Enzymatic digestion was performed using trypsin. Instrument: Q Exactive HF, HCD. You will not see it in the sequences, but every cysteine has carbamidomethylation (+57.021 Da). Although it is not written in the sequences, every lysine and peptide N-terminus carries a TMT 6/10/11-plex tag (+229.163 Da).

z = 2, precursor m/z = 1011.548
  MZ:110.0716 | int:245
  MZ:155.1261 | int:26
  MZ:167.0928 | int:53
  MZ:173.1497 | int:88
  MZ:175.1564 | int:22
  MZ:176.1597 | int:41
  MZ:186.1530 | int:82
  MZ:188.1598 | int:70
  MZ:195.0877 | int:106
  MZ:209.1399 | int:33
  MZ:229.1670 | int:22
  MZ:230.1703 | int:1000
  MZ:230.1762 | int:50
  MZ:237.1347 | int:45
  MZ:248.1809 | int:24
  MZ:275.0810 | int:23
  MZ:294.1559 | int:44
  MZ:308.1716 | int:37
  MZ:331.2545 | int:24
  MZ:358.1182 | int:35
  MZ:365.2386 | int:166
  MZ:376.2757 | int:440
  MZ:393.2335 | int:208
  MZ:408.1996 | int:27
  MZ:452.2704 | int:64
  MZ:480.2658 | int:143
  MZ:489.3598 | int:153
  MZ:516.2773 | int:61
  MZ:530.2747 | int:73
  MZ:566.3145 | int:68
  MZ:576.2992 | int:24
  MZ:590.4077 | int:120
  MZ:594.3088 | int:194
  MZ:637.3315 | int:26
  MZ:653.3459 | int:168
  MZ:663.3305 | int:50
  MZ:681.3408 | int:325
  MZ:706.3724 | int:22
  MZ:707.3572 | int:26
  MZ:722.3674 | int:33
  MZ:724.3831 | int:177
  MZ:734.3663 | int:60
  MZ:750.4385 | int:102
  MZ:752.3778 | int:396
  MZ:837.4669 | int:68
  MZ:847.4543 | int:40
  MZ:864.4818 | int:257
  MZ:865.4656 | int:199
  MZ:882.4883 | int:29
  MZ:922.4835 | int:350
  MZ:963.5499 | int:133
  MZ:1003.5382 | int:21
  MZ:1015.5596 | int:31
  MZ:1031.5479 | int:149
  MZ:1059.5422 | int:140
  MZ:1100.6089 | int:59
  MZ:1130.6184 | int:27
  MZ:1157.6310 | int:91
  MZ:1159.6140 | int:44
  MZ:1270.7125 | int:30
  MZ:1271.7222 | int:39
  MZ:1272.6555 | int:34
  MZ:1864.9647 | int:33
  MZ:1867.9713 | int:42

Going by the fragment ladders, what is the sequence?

The uncharged mass of the precursor at m/z 1011.548 (2+) is 2021.081 Da.

From the C-terminus, the y series, with water plus one proton (19.018) as its origin:
y1 376.2757: +357.2579 = K(+229.16)
y2 489.3598: +113.0841 = L/I
y3 590.4077: +101.0479 = T
y4 750.4385: +160.0308 = C(+57.02)
y5 864.4818: +114.0433 = N
y6 963.5499: +99.0681 = V
y7 1100.6089: +137.0590 = H
y8 1157.6310: +57.0221 = G
y9 1270.7125: +113.0815 = L/I
Step from the last y ion to MH+: 751.38 = a gap, left open

b series, read from the N-terminus, beginning at a proton (1.007):
b1 393.2335: +392.2262 = Y with the terminal +229.16
b2 480.2658: +87.0323 = S
b3 594.3088: +114.0430 = N
b4 681.3408: +87.0320 = S
b5 752.3778: +71.0370 = A
b6 865.4656: +113.0878 = L/I
b7 922.4835: +57.0179 = G
b8 1059.5422: +137.0587 = H
b10 1272.6555: +213.1133 = a gap, perhaps G + R, or N + V

For the matched peptide, YSNSALGHVNCTIK, the calculated mass is 2021.077 Da. The mass differences alone cannot distinguish L from I.

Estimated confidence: confident
Fragment assignments: 110.0716 imm(H); 167.0928 int GH-CO; 195.0877 int GH; 209.1399 int HV-CO; 230.1703 intact tag; 237.1347 int HV; 275.0810 int NC; 294.1559 int GHV; 308.1716 int LGH; 365.2386 a1; 376.2757 y1; 393.2335 b1; 408.1996 int GHVN; 452.2704 a2; 480.2658 b2; 489.3598 y2; 530.2747 b8^2; 566.3145 a3; 576.2992 b3-H2O; 590.4077 y3; 594.3088 b3; 653.3459 a4; 663.3305 b4-H2O; 681.3408 b4; 724.3831 a5; 734.3663 b5-H2O; 750.4385 y4; 752.3778 b5; 837.4669 a6; 847.4543 b6-H2O; 864.4818 y5; 865.4656 b6; 922.4835 b7; 963.5499 y6; 1031.5479 a8; 1059.5422 b8; 1100.6089 y7; 1157.6310 y8; 1270.7125 y9; 1271.7222 y9 isotope; 1272.6555 b10